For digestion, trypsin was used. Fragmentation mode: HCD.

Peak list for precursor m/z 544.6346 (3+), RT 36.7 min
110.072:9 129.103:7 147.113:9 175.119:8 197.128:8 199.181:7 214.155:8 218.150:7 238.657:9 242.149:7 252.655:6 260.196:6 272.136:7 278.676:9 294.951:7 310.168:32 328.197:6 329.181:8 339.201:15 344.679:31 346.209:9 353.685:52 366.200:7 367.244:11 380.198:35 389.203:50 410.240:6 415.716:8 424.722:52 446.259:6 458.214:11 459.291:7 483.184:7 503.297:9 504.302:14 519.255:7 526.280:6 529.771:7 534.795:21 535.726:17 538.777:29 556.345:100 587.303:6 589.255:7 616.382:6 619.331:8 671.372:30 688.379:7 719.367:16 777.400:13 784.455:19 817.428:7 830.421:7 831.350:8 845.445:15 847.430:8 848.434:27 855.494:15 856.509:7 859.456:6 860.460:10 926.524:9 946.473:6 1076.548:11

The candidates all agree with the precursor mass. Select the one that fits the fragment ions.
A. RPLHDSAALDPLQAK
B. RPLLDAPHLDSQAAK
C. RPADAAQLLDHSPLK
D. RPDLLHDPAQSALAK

A. Compare the matched b and y ions: 23 for A, 3 for B, 3 for C and 3 for D.

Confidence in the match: very strong
Peaks accounted for: y1 147.113; y2 218.150; y3 346.209; y4 459.291; y5 556.345; y5++ 278.676; y6 671.372; y7 784.455; y8 855.494; y9 926.524; b3 367.244; b4 504.302; b4++ 252.655; b5 619.331; b5++ 310.168; b6++ 353.685; b7 777.400; b7++ 389.203; b8 848.434; b8++ 424.722; b10 1076.548; b10++ 538.777; b11++ 587.303; y1-H2O 129.103; y3-H2O 328.197; y3-NH3 329.181; b3-H2O++ 175.119; b6-H2O++ 344.679; b7-H2O++ 380.198; b8-H2O 830.421; b8-H2O++ 415.716; b10-H2O++ 529.771; int. LQ-CO 214.155; int. LQ 242.149; int. PLQ 339.201; int. PLQA 410.240; immonium H 110.072